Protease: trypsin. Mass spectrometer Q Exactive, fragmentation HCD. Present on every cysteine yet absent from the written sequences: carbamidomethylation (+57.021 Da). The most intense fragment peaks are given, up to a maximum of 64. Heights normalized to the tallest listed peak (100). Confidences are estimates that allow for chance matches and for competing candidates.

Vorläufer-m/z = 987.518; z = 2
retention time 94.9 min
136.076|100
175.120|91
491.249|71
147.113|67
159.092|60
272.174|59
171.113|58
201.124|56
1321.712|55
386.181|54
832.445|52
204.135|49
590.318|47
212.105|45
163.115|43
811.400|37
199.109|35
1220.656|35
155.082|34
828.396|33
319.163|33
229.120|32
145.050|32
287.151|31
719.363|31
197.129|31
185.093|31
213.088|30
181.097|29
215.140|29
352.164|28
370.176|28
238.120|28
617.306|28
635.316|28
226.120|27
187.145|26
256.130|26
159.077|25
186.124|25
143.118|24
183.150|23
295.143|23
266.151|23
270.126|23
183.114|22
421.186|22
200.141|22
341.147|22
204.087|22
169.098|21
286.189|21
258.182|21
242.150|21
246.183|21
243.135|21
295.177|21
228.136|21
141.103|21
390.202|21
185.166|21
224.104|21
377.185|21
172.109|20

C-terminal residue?
K, that is, lysine.

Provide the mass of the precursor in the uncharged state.
Result 1973.021 Da; calc: (m/z − 1.00728) × 2.

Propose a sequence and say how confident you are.
GGPTGPSVTFQILEVTADGK
Est. probability: 0.99

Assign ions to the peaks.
[(147.113, "y1"), (186.124, "y2-H2O"), (204.135, "y2"), (212.105, "b3"), (238.120, "int(GPT-H2O)"), (256.130, "int(GPT)"), (295.143, "b4-H2O"), (319.163, "y3"), (352.164, "b5-H2O"), (370.176, "b5"), (377.185, "int(TFQ)"), (390.202, "y4"), (491.249, "y5"), (590.318, "y6"), (635.316, "b8-H2O"), (719.363, "y7"), (832.445, "y8"), (1220.656, "y11"), (1321.712, "y12")]